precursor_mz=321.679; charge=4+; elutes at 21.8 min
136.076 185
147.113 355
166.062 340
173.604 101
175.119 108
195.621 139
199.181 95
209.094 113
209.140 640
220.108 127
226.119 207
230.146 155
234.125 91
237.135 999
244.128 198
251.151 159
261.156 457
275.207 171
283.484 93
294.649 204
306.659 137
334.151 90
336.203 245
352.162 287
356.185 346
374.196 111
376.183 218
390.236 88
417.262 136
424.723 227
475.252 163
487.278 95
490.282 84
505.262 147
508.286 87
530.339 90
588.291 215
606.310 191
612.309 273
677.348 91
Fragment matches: y1+ at 147.113; y2+ at 275.207; y3+ at 390.236; y3++ at 195.621; y4+ at 505.262; y5+ at 606.310; y6+ at 677.348; b3+ at 336.203; y4-H2O++ at 244.128; b4-H2O+ at 417.262
First choice: VVHVTAATDDKK
Estimated confidence: 95%
Mods: none; Elemental formula: C55H94N16O19; Calculated monoisotopic mass: 1282.6881 Da; Intensity explained: 21%; Bond coverage: 7 of 11; Protein: Transcription factor BTF3 (101747148, A0A8R2C9N9); Position in protein: 27-38; Protein's organism: Bombyx mori; Observed mass: 1282.687 Da
Probable second peptide in the scan: IHVHVDNK, charge 3, m/z 321.18; its peaks: b2+ at 251.151; y2+ at 261.156; y3+ at 376.183; y4+ at 475.252; b4+ at 487.278; y5+ at 612.309

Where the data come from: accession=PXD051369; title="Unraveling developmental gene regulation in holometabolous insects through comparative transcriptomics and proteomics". Sample source (organism): Bombyx mori. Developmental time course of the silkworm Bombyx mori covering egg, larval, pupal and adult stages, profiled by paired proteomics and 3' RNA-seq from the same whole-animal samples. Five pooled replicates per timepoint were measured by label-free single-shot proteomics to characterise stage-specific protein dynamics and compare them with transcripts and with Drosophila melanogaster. Cryo-milled whole animals lysed in LDS/DTT, short NuPAGE gel run, in-gel trypsin digestion, C18 StageTips; 50 cm C18 nanoLC, Orbitrap Exploris 480, positive mode, top-20 DDA; MaxQuant LFQ. The digesting enzyme was trypsin. The instrument in this experiment was Orbitrap Exploris 480; ions were fragmented by HCD.